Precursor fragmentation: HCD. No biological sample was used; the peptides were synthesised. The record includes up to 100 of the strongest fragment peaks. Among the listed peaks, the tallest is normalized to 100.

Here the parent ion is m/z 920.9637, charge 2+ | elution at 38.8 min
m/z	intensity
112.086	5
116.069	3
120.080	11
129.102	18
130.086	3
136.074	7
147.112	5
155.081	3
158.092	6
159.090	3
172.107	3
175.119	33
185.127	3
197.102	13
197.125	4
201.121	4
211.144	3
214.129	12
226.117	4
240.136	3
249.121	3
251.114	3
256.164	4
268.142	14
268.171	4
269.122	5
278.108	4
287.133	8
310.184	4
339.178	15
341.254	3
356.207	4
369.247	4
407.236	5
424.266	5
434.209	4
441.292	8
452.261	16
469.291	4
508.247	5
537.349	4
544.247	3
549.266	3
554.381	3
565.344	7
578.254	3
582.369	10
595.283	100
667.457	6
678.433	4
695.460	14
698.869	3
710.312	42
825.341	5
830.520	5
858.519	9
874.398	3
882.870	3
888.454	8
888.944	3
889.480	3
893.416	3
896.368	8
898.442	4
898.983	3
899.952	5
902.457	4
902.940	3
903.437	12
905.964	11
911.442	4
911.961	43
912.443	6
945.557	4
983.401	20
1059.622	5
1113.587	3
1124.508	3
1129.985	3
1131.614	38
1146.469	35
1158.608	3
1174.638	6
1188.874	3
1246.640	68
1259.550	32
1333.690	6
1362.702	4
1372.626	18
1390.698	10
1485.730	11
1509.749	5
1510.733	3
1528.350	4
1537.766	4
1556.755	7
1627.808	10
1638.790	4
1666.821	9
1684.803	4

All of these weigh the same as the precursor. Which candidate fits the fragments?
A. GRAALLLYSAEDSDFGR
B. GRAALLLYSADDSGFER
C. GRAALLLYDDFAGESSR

B = GRAALLLYSADDSGFER.

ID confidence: very high, 99%
Fragment matches: 175.119 [y1 +R], 508.247 [y4 +GFE], 595.283 [y5 +S], 710.312 [y6 +D], 825.341 [y7 +D], 896.368 [y8 +A], 983.401 [y9 +S], 1146.469 [y10 +Y], 1259.550 [y11 +L], 1372.626 [y12 +L], 1485.730 [y13 +L], 1556.755 [y14 +A], 1627.808 [y15 +A], 214.129 [b2 +GR], 356.207 [b4 +AA], 469.291 [b5 +L], 582.369 [b6 +L], 695.460 [b7 +L], 858.519 [b8 +Y], 945.557 [b9 +S], 1131.614 [b11 +AD], 1246.640 [b12 +D], 1333.690 [b13 +S], 1390.698 [b14 +G], 1537.766 [b15 +F], 1666.821 [b16 +E], 158.092 [y1-17], 287.133 [y2-17], 434.209 [y3-17], 578.254 [y5-17], 197.102 [b2-17], 268.142 [b3-17], 339.178 [b4-17], 452.261 [b5-17], 565.344 [b6-17], 678.433 [b7-17], 1113.587 [b11-18], 441.292 [a5], 554.381 [a6], 667.457 [a7], 830.520 [a8], 1362.702 [a14], 911.961 [prec-18^2], 912.443 [prec-17^2], 185.127 [internal AL], 256.164 [internal AAL], 369.247 [internal AALL], 112.086 [imm R-17], 120.080 [imm F], 136.074 [imm Y]